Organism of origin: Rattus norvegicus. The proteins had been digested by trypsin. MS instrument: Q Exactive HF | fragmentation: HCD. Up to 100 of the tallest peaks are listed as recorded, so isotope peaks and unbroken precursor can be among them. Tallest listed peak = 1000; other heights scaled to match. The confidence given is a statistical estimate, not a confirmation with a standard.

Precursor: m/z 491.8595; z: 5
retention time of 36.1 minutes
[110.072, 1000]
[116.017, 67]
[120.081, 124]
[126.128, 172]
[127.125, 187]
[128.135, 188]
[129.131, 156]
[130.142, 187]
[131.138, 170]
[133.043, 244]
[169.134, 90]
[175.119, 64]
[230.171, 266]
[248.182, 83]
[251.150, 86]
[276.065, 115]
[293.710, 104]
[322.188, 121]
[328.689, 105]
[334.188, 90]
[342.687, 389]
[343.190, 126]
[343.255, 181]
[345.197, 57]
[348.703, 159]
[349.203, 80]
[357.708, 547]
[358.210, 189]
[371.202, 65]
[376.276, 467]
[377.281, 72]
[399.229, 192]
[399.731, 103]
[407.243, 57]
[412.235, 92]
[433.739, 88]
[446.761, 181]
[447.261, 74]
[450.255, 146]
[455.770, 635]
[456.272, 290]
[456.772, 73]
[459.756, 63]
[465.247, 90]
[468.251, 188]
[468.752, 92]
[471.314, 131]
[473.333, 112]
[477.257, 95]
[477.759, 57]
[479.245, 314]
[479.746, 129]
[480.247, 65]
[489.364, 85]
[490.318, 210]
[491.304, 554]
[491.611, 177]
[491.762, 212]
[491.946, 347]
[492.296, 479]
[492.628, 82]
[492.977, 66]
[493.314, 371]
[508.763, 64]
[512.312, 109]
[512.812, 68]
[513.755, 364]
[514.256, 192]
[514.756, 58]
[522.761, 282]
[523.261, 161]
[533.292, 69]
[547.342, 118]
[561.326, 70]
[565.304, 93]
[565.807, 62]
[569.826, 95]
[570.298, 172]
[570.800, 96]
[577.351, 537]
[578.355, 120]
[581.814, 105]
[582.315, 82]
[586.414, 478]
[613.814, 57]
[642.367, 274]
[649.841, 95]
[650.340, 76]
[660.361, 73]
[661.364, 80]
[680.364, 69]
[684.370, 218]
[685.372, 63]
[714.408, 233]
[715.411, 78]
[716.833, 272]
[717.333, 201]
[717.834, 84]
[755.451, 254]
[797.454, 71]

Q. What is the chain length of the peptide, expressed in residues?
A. 17 residues long.

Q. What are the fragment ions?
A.
376.28 y1
577.35 y3
714.41 y4
357.71 y4^2
407.24 y5^2
455.77 y6^2
512.31 y7^2
569.83 y8^2
649.84 y9^2
450.26 b2
684.37 b4
342.69 b4^2
797.45 b5
399.23 b5^2
479.25 b6^2
522.76 b7^2
716.83 b10^2
348.70 y4-H2O^2
446.76 y6-H2O^2
513.76 b7-H2O^2
570.30 b8-H2O^2
251.15 int HL
276.07 int C[+57.0215]D
334.19 int PVH
110.07 imm. H
133.04 imm. C(cam)
230.17 tag ion
126.13 tag reporter
127.13 tag reporter
128.14 tag reporter
129.13 tag reporter
130.14 tag reporter
131.14 tag reporter
343.19 b4^2 M+1
349.20 y4-H2O^2 M+1
358.21 y4^2 M+1
377.28 y1 M+1
399.73 b5^2 M+1
447.26 y6-H2O^2 M+1
456.27 y6^2 M+1
456.77 y6^2 M+2
479.75 b6^2 M+1
480.25 b6^2 M+2
512.81 y7^2 M+1
514.26 b7-H2O^2 M+1
514.76 b7-H2O^2 M+2
523.26 b7^2 M+1
570.80 b8-H2O^2 M+1
578.36 y3 M+1
650.34 y9^2 M+1
685.37 b4 M+1
715.41 y4 M+1
717.33 b10^2 M+1
717.83 b10^2 M+2

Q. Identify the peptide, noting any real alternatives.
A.
* [+229.1629]-GYPHLC[+57.0215]SIC[+57.0215]DLPVHSNK[+229.1629]: 0.99

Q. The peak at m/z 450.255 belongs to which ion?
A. The peak at m/z 450.255 is b2: the first 2 residues (GY), charge 1+.